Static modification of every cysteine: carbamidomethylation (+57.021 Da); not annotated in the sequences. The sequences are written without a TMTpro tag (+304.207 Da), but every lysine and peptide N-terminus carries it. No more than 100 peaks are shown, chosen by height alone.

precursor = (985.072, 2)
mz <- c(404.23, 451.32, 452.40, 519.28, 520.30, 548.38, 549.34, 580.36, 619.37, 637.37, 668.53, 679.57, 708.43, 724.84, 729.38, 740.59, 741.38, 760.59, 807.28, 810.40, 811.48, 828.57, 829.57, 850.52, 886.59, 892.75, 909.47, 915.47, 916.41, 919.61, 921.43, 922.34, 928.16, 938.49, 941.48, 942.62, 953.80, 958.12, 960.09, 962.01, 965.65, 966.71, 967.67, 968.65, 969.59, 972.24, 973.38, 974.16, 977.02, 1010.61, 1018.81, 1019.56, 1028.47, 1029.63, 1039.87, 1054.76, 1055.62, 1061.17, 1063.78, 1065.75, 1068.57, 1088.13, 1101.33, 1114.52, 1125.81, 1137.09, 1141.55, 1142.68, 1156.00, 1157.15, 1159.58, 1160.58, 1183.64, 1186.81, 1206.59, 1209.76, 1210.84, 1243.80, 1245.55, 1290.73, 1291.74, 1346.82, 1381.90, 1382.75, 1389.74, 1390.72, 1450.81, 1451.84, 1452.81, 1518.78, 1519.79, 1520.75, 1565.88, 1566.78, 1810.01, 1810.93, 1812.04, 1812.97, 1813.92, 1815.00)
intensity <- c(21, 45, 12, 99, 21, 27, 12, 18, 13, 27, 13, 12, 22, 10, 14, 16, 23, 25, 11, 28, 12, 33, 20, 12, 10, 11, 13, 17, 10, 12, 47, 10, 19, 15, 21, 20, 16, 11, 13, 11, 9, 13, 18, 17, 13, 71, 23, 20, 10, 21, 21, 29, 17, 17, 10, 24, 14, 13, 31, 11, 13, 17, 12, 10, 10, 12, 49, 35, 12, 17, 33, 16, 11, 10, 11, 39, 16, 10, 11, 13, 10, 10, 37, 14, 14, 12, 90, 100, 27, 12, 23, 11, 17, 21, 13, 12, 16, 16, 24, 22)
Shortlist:
1. VDPLVSLMMVEK - 99%
Modified residues: only the fixed ones
Formula: C76[13C]14H155N15[15N]4O24S2
Calculated mass: 1968.1285 Da
Cleavages seen: 10 of 11
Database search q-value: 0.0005
Protein: 26S proteasome regulatory subunit 8 (PSMC5, P62195)
Measured neutral mass: 1968.129 Da
Order taken from the database: P3-L4
Fragment matches: 1451.84 y10 isotope, 519.28 b2, 1450.81 y10, 1141.55 y7, 451.32 y1, 1142.68 y7 isotope, 1159.58 b8, 828.57 b5, 810.40 y4 or b5-H2O, 1054.76 y6, 520.30 b2 isotope, 404.23 b1, 941.48 y5, 1010.61 b7-H2O, 829.57 b5 isotope, 580.36 y2, 915.47 b6, 1565.88 y11, 1028.47 b7, 1160.58 b8 isotope, 729.38 b4, 1389.74 b10, 1055.62 y6 isotope, 1290.73 b9, 452.40 y1 isotope, 1390.72 b10 isotope, 1518.78 b11, 679.57 y3, 1291.74 b9 isotope, 916.41 b6 isotope

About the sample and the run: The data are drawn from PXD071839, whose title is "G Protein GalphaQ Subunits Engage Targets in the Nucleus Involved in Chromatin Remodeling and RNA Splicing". The sample was taken from Homo sapiens. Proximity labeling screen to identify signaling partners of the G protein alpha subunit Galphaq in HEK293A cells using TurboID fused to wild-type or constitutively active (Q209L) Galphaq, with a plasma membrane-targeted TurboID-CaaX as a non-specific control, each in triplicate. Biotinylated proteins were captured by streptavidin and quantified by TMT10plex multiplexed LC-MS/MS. Recorded for this sample: strain: HEK293A; material: cells; extract: streptavidin pulldown of biotinylated proteins; multiplexed conditions: Galphaq(Q209L)-TurboID, Galphaq(wild type)-TurboID, TurboID-CaaX control. Peptides were produced with trypsin as the protease. Data were collected with CID fragmentation on Orbitrap Fusion. MS2 resolution: low (0.5 m/z tolerance).